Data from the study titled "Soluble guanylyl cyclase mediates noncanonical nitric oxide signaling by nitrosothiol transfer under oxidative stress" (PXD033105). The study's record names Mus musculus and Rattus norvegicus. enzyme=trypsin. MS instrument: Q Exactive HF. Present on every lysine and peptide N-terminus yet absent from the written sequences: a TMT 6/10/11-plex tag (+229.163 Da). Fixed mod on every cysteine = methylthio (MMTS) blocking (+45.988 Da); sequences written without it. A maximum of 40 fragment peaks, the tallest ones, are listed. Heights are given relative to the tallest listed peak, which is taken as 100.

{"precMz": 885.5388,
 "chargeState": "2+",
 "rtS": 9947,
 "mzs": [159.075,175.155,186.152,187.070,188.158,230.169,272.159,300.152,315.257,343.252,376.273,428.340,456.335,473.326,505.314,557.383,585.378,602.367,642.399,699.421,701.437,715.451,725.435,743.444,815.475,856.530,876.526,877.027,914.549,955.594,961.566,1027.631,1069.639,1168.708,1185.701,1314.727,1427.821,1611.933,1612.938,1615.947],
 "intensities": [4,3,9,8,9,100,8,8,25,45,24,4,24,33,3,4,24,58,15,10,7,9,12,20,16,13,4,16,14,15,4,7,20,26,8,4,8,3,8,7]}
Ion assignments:
m/z 376.273: y1
m/z 505.314: y2
m/z 602.367: y3
m/z 701.437: y4
m/z 815.475: y5
m/z 914.549: y6
m/z 1027.631: y7
m/z 1185.701: y9
m/z 1314.727: y10
m/z 1427.821: y11
m/z 343.252: b1
m/z 456.335: b2
m/z 585.378: b3
m/z 642.399: b4
m/z 743.444: b5
m/z 856.530: b6
m/z 955.594: b7
m/z 1069.639: b8
m/z 1168.708: b9
m/z 725.435: b5-H2O
m/z 315.257: a1
m/z 428.340: a2
m/z 557.383: a3
m/z 715.451: a5
m/z 876.526: p-H2O 2+
m/z 877.027: p-NH3 2+
m/z 159.075: GT internal
m/z 187.070: EG internal
m/z 272.159: GTI internal
m/z 300.152: LEG internal
m/z 230.169: cleaved tag
Interpretation: LLEGTIVNVPEK [99%]
PTMs: only the fixed ones
Mass error: -4.2 ppm
Bond coverage: 11 of 11
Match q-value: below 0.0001
Observed mass: 1769.063 Da